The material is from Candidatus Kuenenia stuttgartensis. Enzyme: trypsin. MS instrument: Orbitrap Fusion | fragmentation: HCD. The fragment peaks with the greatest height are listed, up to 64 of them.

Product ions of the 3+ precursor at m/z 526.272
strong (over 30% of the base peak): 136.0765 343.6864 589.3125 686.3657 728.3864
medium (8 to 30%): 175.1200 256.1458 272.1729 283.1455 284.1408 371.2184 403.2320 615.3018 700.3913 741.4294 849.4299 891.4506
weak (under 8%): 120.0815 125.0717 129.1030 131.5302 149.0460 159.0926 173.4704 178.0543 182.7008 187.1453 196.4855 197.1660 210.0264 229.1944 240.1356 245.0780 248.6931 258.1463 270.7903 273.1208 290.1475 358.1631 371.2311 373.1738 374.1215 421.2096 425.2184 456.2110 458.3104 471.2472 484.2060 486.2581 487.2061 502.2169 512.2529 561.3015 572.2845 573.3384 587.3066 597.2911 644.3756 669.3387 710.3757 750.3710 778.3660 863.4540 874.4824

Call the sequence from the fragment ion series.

The precursor appears at m/z 526.272 with charge 3+; its neutral mass is 1575.794 Da.

y ions read from the C-terminal end; the starting point is water plus a proton (19.018):
y1 175.1200: +156.1022 = R
y2 290.1475: +115.0275 = D
y3 403.2320: +113.0845 = L/I
y4 589.3125: +186.0805 = W
y5 686.3657: +97.0532 = P
y6 849.4299: +163.0642 = Y
Intact peptide (MH+) less the final y ion: 727.37 = a stretch that the mass alone does not identify

b-ion series, N-terminus onward, starting at 1.007 (a proton):
b2 258.1463: +257.1390 = a mass that would fit E + K, or R + T
b3 373.1738: +115.0275 = D
b4 502.2169: +129.0431 = E
b5 615.3018: +113.0849 = L/I
b6 728.3864: +113.0846 = L/I
b7 891.4506: +163.0642 = Y

From these steps alone: (257.1390 Da)DELLYPWLDR. L = Leu or Ile.

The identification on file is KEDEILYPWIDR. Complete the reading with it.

The gap of 257.1390 is KE, calculated 257.138.
The whole peptide comes to 1575.793 Da, against 1575.794 measured.

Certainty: high
Assigned peaks: 686.3657 y5; 136.0765 Imm-Y; 728.3864 b6; 589.3125 y4; 343.6864 y5^2+; 615.3018 b5; 403.2320 y3; 175.1200 y1; 700.3913 a6; 284.1408 internal PW; 849.4299 y6; 891.4506 b7; 256.1458 internal PW-CO; 587.3066 a5; 597.2911 b5-H2O; 358.1631 internal DEI; 502.2169 b4; 710.3757 b6-H2O; 159.0926 Imm-W; 258.1463 b2; 290.1475 y2; 373.1738 b3; 669.3387 y5-NH3; 484.2060 b4-H2O; 863.4540 a7; 471.2472 internal DEIL; 487.2061 internal EDEI; 374.1215 internal EDE; 273.1208 y2-NH3; 245.0780 internal ED; 425.2184 y6^2+; 512.2529 internal PWID; 240.1356 b2-H2O; 572.2845 y4-NH3